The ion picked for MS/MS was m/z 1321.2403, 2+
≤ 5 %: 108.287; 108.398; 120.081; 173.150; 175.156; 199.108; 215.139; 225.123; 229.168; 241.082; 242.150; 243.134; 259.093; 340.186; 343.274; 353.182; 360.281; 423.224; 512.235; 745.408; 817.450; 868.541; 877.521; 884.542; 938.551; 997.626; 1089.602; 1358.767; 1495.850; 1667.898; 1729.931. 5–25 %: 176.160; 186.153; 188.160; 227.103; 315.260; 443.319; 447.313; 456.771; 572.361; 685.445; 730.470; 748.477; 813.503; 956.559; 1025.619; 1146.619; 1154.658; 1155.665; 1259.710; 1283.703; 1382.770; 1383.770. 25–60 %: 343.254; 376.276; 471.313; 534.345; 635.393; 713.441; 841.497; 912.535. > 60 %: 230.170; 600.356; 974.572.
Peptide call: (+229.16)-LQELQALEEVLGDPELTSAK(+229.16)
Reliability: almost certain, 99%
Modified residues: a TMT 6/10/11-plex tag on the N-terminus and a TMT 6/10/11-plex tag on K20; Chemical formula: C111[13C]8H199N25[15N]2O39; Bonds covered: 19 of 19; From protein: Connector enhancer of kinase suppressor of Ras 1 (Cnksr1, A2A9K7); Organism: Mus musculus; Observed mass: 2640.466 Da; Stretches of unproven order: none
Fragment ions: 199.108 int PE-28, 215.139 int LT, 225.123 int EL-18, 227.103 int PE, 230.170 tag ion, 241.082 int EE-18, 242.150 int LQ, 243.134 int EL, 259.093 int EE, 315.260 a1, 340.186 int PEL, 343.254 b1, 376.276 y1, 443.319 a2, 447.313 y2, 471.313 b2, 534.345 y3, 572.361 a3, 600.356 b3, 635.393 y4, 685.445 a4, 713.441 b4, 730.470 y5-18, 748.477 y5, 813.503 a5, 841.497 b5, 877.521 y6, 884.542 a6, 912.535 b6, 956.559 y7-18, 974.572 y7, 997.626 a7, 1025.619 b7, 1089.602 y8, 1146.619 y9, 1154.658 b8, 1155.665 b8 isotope, 1259.710 y10, 1283.703 b9, 1358.767 y11, 1382.770 b10, 1383.770 b10 isotope, 1495.850 b11, 1667.898 b13, 1729.931 y14

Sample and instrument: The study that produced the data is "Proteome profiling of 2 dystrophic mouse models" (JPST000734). Species sampled: Mus musculus. Recorded for this sample: strain: C57BL/6 background; material: tibialis anterior muscle; health: mixed: healthy and Duchenne muscular dystrophy models; time: 80 weeks of age; multiplexed genotypes: wild type, mdx, mdx52 (3 mice each); fraction: IEF fraction 12. Proteins were proteolysed with trypsin. Fragmentation by HCD; spectra measured on Q Exactive.